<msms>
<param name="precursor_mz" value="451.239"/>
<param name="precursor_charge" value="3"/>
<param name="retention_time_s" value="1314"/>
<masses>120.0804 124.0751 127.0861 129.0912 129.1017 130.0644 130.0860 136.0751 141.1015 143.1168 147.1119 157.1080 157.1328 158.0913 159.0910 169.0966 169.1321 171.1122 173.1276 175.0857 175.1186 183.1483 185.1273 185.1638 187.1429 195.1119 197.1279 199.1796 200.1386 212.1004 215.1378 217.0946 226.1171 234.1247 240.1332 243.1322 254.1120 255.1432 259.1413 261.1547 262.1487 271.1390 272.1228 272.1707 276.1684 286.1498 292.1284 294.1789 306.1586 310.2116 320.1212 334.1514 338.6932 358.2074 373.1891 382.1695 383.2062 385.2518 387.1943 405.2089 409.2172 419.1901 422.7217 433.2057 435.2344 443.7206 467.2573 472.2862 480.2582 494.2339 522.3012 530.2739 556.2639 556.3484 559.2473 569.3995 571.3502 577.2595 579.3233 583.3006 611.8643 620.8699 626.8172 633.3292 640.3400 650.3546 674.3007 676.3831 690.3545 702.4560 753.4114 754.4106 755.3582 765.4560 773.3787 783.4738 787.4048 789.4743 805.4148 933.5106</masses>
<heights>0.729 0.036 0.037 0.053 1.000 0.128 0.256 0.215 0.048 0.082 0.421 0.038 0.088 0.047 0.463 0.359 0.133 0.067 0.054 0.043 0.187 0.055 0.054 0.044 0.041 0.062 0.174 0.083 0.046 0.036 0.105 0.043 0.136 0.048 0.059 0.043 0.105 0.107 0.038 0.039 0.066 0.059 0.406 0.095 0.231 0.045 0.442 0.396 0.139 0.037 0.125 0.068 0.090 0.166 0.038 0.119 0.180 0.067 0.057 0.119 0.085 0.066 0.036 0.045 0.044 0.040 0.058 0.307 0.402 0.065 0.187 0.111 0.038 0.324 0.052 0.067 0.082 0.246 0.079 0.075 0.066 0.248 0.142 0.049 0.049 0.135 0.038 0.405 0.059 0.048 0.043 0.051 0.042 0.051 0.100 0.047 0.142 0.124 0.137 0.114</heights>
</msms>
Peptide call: VD(+57.02)FKEPVWFK
Assignment confidence: 80%
Not ruled out: (+57.02)-VDFKEPVWFK (10%)
From protein: Chlorophyll a-b binding protein 3, chloroplastic (LHCB3, Q9S7M0)
Organism: Arabidopsis thaliana
Observed mass: 1350.695 Da
Ion assignments for the first candidate: imm F = 120.0804, y1-18 = 129.1017, y1-17 = 130.0860, y1 = 147.1119, imm W = 159.0910, b2-18 = 254.1120, b2 = 272.1228, y2-18 = 276.1684, y2 = 294.1789, y5^2 = 338.6932, int(PVW) = 383.2062, b6^2 = 387.1943, int(FKE) = 405.2089, b3 = 419.1901, y7^2 = 467.2573, y3 = 480.2582, int(PVWF) = 530.2739, int(D(+57.02)FKE) = 577.2595, y4 = 579.3233, y9^2 = 626.8172, y5 = 676.3831, b6-18 = 755.3582, b6 = 773.3787, y6-18 = 787.4048, y6 = 805.4148, y7 = 933.5106

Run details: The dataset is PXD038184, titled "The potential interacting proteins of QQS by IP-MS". Species of origin: Arabidopsis thaliana. The sample: material: anthers; time: flower stage 12-15; extract: immunoprecipitate. Digestion of the proteins employed trypsin. These are HCD spectra acquired on LTQ.